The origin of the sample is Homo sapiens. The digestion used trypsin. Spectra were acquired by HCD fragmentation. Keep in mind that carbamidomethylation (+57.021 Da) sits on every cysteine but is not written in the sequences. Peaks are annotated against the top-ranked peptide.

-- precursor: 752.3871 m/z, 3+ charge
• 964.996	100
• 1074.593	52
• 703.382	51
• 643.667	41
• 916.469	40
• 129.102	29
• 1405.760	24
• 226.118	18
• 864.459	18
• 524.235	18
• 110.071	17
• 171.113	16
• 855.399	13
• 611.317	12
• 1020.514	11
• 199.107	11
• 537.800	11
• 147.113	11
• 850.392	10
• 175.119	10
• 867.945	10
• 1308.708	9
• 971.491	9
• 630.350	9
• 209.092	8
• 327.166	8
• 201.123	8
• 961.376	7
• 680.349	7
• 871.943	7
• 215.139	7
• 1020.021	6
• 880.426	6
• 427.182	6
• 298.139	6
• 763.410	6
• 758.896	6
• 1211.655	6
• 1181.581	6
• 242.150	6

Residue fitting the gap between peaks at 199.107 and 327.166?
With a residue mass of 128.059, glutamine (Q) matches the gap of 128.059.

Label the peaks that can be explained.
  175.12 y1 +R
  763.41 y6
  864.46 y7 +T
  1074.59 y9 +PL
  537.80 y9++
  1211.66 y10 +H
  1308.71 y11 +P
  1405.76 y12 +P
  703.38 y12++
  867.95 y15++ +AEE
  916.47 y16++ +P
  965.00 y17++ +P
  643.67 y17+++
  199.11 b2 +TP
  327.17 b3 +Q
  850.39 b8
  758.90 y13-H2O++
  1020.02 y18-H2O++
  1020.51 y18-NH3++
  171.11 a2
  215.14 internal LT
  226.12 internal PQ
  242.15 internal QL
  298.14 internal PAE
  427.18 internal PAEE
  524.24 internal PPAEE
  110.07 imm. H

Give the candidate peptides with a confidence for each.
TPQPPAEEPPHPLTYSQLPR - firm